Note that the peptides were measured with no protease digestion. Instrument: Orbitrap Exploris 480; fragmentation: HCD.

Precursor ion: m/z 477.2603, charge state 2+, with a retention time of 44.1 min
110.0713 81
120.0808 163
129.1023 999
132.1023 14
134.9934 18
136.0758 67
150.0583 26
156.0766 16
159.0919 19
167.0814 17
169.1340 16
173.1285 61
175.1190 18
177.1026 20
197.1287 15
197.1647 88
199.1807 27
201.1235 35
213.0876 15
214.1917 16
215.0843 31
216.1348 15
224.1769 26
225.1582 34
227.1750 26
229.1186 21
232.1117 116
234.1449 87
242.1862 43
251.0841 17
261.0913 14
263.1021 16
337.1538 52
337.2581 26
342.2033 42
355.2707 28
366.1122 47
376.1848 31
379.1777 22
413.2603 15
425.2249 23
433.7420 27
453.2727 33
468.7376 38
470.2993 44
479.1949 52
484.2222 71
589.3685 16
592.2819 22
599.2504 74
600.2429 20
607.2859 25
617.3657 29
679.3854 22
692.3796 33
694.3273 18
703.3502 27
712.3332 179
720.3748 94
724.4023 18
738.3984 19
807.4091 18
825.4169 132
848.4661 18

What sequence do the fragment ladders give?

The precursor sits at m/z 477.2603 with charge 2+, so the neutral mass is 952.506 Da.

The y ions, taken from the C-terminus, build up from water plus a proton (19.018):
y2 234.1449: +215.1271 = a mass that would fit K + S
y3 337.1538: +103.0089 = C
y4 484.2222: +147.0684 = F
y5 599.2504: +115.0282 = D
y6 712.3332: +113.0828 = L/I
y7 825.4169: +113.0837 = L/I
Spacing between the final y ion and MH+: 128.10 = K

b series | from N-terminus | start H+ (1.007):
b2 242.1862: +241.1789 = a mass that would fit K + L/I
b3 355.2707: +113.0845 = L/I
b4 470.2993: +115.0286 = D
b5 617.3657: +147.0664 = F
b6 720.3748: +103.0091 = C
b7 848.4661: +128.0913 = K
Remainder from the last b ion to MH+ minus water: 87.04 = S

The matched peptide reads KLLDFCKS and has a calculated mass of 952.505 Da. Telling L from I takes more than these masses.

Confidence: very strong
Identified fragments: 120.0808 [immonium F], 214.1917 [a2], 216.1348 [y2-H2O], 224.1769 [b2-H2O], 225.1582 [b2-NH3], 234.1449 [y2], 242.1862 [b2], 337.1538 [y3], 337.2581 [b3-H2O], 342.2033 [internal LLD], 355.2707 [b3], 366.1122 [internal DFC], 376.1848 [internal LDF], 379.1777 [internal FCK], 453.2727 [b4-NH3], 470.2993 [b4], 479.1949 [internal LDFC], 484.2222 [y4], 589.3685 [a5], 599.2504 [y5], 617.3657 [b5], 692.3796 [a6], 694.3273 [y6-H2O], 703.3502 [b6-NH3], 712.3332 [y6], 720.3748 [b6], 807.4091 [y7-H2O], 825.4169 [y7], 848.4661 [b7]